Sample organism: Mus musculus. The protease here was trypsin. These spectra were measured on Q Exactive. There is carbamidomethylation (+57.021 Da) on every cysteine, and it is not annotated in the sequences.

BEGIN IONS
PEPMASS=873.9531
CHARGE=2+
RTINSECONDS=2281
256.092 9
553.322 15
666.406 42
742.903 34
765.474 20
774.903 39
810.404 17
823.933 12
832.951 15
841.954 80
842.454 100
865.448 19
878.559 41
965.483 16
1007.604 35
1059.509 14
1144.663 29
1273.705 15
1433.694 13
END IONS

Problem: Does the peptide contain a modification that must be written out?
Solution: Yes, specifically oxidation on M5.

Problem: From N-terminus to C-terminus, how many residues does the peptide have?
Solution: 15 amino acid residues.

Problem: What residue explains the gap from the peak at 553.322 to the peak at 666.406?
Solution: Measured gap 113.084 versus residue mass 113.084: a match to leucine or isoleucine (L/I).

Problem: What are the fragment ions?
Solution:
842.454: parent-CH4SO^2+ iso1
841.954: parent-CH4SO^2+
666.406: y5
878.559: y7
774.903: y13^2+
1007.604: y8
742.903: y13-CH4SO^2+
1144.663: y9
765.474: y6
865.448: parent-NH3^2+
553.322: y4
1273.705: y10

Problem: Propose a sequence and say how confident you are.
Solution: TPGAM(+15.99)EHELVLHQLR (secure)

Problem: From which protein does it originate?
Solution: Myosin-2 (Myh2, G3UW82), residues 687 to 701 (shared; other genes: 3).